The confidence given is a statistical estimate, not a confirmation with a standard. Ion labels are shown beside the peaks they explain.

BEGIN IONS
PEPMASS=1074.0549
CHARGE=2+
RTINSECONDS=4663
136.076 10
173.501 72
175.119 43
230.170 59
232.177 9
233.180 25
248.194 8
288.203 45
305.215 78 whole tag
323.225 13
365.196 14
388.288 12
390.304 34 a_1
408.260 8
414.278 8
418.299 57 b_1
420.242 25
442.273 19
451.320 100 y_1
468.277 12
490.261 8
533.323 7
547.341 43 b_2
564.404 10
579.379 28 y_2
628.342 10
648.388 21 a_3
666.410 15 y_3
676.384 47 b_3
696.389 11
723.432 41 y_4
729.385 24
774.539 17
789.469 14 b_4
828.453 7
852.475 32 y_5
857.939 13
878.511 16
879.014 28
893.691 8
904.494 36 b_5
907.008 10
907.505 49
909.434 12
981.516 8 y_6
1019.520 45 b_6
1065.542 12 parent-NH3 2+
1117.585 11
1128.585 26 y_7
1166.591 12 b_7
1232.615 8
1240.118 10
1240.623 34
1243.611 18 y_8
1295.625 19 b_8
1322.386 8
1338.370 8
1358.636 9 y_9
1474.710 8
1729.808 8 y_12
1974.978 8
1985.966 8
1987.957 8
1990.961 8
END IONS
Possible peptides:
1. [TMTpro]-LEELDDFEEGSQK[TMTpro]: 99%
Chemical formula: C81[13C]14H149N17[15N]4O34
Monoisotopic mass: 2146.0927 Da
Precursor error: +1.2 ppm
Share of listed intensity explained: 49%
Bonds covered: 12 of 12
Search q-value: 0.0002
Precursor neutral mass: 2146.095 Da
Residues whose order the peaks leave open: none

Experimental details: The sample was obtained from Rattus norvegicus. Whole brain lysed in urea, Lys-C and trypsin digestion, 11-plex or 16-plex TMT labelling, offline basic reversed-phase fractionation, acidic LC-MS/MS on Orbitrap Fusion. The peptides result from digestion with trypsin. Peptides were fragmented with HCD and the spectra were recorded on Orbitrap Fusion.